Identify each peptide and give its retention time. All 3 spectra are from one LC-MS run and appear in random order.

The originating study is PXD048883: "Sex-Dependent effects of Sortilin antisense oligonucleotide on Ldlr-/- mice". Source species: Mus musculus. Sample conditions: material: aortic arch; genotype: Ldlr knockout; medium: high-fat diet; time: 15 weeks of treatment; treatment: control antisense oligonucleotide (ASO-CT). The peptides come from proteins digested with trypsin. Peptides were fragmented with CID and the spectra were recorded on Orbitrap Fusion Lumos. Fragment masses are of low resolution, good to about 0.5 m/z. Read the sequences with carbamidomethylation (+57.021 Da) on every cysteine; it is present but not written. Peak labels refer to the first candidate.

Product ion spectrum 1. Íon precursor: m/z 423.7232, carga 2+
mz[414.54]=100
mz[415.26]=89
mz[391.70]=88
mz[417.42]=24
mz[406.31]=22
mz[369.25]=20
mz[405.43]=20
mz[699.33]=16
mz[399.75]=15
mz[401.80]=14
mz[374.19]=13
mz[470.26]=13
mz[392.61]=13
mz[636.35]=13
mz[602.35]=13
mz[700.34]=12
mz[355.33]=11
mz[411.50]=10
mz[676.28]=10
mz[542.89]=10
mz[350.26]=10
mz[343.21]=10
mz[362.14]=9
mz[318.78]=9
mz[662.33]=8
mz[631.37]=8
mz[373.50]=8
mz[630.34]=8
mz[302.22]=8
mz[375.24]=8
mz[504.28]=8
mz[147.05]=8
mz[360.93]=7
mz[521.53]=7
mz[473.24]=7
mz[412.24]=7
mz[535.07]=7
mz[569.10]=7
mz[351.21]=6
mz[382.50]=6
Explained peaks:
147.05,y1
602.35,y5
699.33,y6
350.26,y6++
569.10,b5-H2O
374.19,y3 or b3
414.54,precursor-H2O++
Best match: M(+15.99)PEVNIK
Posterior probability: 99%
Runners-up: none
Recorded at 16.3 min

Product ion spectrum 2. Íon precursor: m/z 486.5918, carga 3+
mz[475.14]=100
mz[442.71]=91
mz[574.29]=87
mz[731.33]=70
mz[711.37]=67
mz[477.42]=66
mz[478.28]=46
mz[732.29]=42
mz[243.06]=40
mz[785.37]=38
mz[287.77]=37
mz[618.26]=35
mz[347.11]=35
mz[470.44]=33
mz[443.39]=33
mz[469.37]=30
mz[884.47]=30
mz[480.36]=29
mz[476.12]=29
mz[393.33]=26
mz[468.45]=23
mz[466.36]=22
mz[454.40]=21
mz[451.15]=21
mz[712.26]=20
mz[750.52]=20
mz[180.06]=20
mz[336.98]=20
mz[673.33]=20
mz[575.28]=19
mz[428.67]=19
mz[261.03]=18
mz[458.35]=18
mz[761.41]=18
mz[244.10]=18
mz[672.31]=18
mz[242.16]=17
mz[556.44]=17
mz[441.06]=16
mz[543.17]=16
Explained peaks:
347.11,y3
475.14,y4
574.29,y5
287.77,y5++
673.33,y6
458.35,y8++
543.17,b5
672.31,b6
785.37,b7
393.33,b7++
884.47,b8
442.71,b8++
556.44,b10++
336.98,b6++ or y6++
476.12,y4 iso1
575.28,y5 iso1
Best match: DKAEVELVVQDGR
Posterior probability: 99%
Runners-up: none
Recorded at 35.3 min

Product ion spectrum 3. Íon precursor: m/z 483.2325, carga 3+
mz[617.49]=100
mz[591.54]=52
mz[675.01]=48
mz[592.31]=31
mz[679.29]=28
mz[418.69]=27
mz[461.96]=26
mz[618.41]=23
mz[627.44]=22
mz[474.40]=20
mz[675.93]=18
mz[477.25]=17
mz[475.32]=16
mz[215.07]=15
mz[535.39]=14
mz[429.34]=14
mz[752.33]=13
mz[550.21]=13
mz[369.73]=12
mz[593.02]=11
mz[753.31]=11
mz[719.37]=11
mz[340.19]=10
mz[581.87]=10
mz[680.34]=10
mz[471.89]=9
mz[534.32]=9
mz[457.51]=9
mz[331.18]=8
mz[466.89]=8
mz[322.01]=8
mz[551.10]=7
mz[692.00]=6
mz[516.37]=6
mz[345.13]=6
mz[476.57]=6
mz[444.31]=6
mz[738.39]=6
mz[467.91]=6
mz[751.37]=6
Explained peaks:
534.32,y4
591.54,y5
738.39,y6
369.73,y6++
581.87,y10++
617.49,y11++
675.01,y12++
215.07,b2
429.34,b8++
477.25,precursor-H2O+++
Best match: VDAMHGVM(+15.99)GPYVR
Posterior probability: 98%
Runners-up: none
Recorded at 32.0 min